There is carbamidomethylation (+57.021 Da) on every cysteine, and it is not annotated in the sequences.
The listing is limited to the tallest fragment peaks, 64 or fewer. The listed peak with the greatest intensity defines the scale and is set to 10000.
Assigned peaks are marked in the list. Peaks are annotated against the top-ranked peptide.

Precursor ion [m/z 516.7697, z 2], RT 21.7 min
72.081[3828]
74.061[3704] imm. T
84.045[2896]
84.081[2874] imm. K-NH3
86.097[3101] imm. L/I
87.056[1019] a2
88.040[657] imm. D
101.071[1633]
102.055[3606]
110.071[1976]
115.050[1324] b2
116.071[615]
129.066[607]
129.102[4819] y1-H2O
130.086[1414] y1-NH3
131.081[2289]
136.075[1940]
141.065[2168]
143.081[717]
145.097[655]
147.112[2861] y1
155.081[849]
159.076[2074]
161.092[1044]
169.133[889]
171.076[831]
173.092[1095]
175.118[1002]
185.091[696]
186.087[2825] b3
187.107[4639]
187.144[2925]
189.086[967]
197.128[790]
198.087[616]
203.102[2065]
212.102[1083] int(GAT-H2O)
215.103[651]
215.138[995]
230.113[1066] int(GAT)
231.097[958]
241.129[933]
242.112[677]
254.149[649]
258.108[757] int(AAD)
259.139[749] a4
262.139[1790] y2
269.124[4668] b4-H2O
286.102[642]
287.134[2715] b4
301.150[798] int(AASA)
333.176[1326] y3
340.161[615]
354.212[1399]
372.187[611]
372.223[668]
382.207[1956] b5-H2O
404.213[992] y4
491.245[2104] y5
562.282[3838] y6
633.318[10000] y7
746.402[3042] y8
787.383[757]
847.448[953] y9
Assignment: GGATIAASAADK (confidence 0.99)
Formula: C42H73N13O17
Precursor mass error: +0.1 ppm
Explained intensity: 54%
Cleavages seen: 10 of 11
Source protein: Exportin-2 (CSE1L, A0A671U0K0)
Position in protein: 733-744

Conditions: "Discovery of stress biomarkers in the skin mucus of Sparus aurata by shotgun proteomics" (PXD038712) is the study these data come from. This sample is of Sparus aurata origin. The protein sample was treated with trypsin for digestion. Spectra were acquired on Q Exactive.